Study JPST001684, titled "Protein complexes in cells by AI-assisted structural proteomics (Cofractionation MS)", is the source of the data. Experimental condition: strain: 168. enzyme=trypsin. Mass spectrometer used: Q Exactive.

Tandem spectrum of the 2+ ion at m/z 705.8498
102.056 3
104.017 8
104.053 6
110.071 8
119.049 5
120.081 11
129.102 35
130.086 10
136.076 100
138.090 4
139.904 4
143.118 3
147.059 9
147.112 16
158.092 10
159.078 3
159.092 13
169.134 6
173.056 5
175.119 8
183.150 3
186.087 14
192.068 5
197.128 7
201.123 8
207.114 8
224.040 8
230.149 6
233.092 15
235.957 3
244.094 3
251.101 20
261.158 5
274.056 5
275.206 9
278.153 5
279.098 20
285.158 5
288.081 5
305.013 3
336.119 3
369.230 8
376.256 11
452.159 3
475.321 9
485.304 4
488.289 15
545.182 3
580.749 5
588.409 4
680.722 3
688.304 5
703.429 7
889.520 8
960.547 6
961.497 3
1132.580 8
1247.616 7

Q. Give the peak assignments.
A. 147.112: y1 +K; 275.206: y2 +K; 376.256: y3 +T; 475.321: y4 +V; 588.409: y5 +I; 703.429: y6 +D; 889.520: y7 +W; 960.547: y8 +A; 1132.580: y10 +GD; 1247.616: y11 +D; 279.098: b2 +YD; 336.119: b3 +G; 129.102: y1-18; 130.086: y1-17; 251.101: a2; 173.056: internal DG; 201.123: internal VT; 230.149: internal TK; 244.094: internal GDA; 288.081: internal DGD; 136.076: immonium Y; 159.092: immonium W

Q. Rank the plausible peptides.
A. {"YDGDAWDIVTKK": "99%"}